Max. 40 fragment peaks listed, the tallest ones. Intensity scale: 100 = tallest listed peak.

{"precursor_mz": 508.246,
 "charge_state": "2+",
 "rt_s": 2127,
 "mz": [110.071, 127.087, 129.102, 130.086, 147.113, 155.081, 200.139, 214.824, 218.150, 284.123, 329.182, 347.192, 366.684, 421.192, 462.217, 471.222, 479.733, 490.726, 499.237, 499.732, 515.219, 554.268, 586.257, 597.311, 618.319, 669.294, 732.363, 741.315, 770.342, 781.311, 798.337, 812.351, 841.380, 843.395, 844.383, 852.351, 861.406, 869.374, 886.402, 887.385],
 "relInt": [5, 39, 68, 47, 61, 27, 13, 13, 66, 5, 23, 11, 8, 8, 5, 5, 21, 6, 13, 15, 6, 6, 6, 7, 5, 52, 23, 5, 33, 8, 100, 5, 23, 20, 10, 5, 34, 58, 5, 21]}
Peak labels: 147.113 [y1 +K], 218.150 [y2 +A], 347.192 [y3 +E], 462.217 [y4 +D], 618.319 [y5 +R], 732.363 [y6 +N], 366.684 [y6^2], 861.406 [y7 +E], 479.733 [y8^2 +P], 155.081 [b2 +GP], 284.123 [b3 +E], 554.268 [b5 +NR], 669.294 [b6 +D], 798.337 [b7 +E], 869.374 [b8 +A], 129.102 [y1-H2O], 130.086 [y1-NH3], 200.139 [y2-H2O], 329.182 [y3-H2O], 843.395 [y7-H2O], 844.383 [y7-NH3], 471.222 [y8-NH3^2], 781.311 [b7-NH3], 852.351 [b8-NH3], 127.087 [a2], 770.342 [a7], 841.380 [a8], 499.237 [p-H2O^2], 499.732 [p-NH3^2], 515.219 [int. ENRD], 741.315 [int. PENRDE]
Assignment: GPENRDEAK (confident)
Mods: none; Formula: C40H66N14O17; Monoisotopic mass: 1014.4730 Da; Explained intensity: 92%; Neutral mass: 1014.477 Da; Peptide ends: one end was not made by the enzyme

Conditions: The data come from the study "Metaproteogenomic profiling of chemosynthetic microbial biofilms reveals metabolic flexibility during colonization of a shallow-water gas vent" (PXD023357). Sample conditions: organism: microbial mat metagenome (Epsilon- and Gammaproteobacteria); material: filamentous microbial biofilm; setting: shallow-water marine gas vent, about 3 m depth; extract: total protein, Laemmli buffer and urea, in-gel trypsin digest; method: label-free nanoLC-MS/MS, C18, Q Exactive HF, data-dependent acquisition. For digestion, trypsin was used.